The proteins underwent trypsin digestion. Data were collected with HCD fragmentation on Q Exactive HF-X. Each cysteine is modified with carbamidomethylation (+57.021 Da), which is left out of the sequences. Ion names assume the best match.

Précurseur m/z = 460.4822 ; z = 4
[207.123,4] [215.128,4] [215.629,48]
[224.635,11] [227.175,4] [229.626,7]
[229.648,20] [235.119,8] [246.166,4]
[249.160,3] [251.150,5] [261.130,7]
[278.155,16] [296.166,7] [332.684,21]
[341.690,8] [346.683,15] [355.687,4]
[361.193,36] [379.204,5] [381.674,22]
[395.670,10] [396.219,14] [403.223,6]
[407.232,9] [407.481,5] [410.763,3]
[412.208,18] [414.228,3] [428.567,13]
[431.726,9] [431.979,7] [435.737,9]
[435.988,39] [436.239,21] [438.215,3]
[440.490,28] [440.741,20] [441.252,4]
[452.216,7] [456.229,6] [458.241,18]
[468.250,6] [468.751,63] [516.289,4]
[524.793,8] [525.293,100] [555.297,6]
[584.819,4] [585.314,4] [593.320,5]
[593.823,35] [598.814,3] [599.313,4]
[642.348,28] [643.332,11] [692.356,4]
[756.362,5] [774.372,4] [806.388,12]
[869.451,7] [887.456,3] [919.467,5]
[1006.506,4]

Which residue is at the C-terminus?
Arginine, symbol R.

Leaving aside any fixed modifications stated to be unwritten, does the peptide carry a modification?
Yes, this peptide carries a heavy SILAC label on R2, phosphorylation on T3, a heavy SILAC label on R12 and a heavy SILAC label on R14.

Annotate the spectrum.
296.166 (y_2 +DR(+6.02)); 229.648 (y_3++ +R(+6.02)); 412.208 (y_6++ +YSD); 468.751 (y_7++ +L); 525.293 (y_8++ +L); 593.823 (y_9++ +H); 396.219 (y_9+++); 642.348 (y_10++ +P); 428.567 (y_10+++); 431.726 (y_13++++ +R(+6.02)T(+79.97)P); 278.155 (b_2 +DR(+6.02)); 395.670 (b_6++); 452.216 (b_7++ +L); 806.388 (y_6-NH3); 919.467 (y_7-NH3); 516.289 (y_8-H2O++); 585.314 (y_9-NH3++); 261.130 (b_2-NH3); 361.193 (b_3-H3PO4); 458.241 (b_4-H3PO4); 229.626 (b_4-H3PO4++); 555.297 (b_5-H3PO4); 692.356 (b_6-H3PO4); 346.683 (b_6-H3PO4++); 403.223 (b_7-H3PO4++); 584.819 (b_10-H3PO4++); 435.988 (prec-H3PO4++++); 456.229 (prec-NH3++++); 207.123 (int(PH-CO)); 227.175 (int(LL)); 235.119 (int(PH)); 251.150 (int(HL)); 431.979 (y_13++++ 13C); 436.239 (prec-H3PO4++++ 13C)

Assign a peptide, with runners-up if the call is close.
DR(+6.02)T(+79.97)PPHLLYSDR(+6.02)DR(+6.02)
Confidence in the match: 99%